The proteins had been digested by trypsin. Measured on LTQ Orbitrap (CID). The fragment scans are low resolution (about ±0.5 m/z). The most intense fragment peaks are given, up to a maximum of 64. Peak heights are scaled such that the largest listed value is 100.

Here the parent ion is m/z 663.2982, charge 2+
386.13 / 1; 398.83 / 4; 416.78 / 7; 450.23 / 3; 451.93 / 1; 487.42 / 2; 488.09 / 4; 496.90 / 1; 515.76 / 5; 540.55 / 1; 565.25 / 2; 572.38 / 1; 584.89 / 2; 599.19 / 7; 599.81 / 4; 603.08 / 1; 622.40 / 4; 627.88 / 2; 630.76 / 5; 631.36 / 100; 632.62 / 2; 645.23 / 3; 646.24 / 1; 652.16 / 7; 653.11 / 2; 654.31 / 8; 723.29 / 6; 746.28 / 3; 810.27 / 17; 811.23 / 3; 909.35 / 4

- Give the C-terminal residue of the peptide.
  Arginine, R.

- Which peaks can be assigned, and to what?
  450.23: y3
488.09: a5
652.16: y5
653.11: y5 iso1
654.31: precursor-H2O^2
723.29: y6
810.27: y7
811.23: y7 iso1
909.35: y8

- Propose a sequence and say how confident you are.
  (pyro)-QASM(ox)VSASDM(ox)KR (confidence 99%)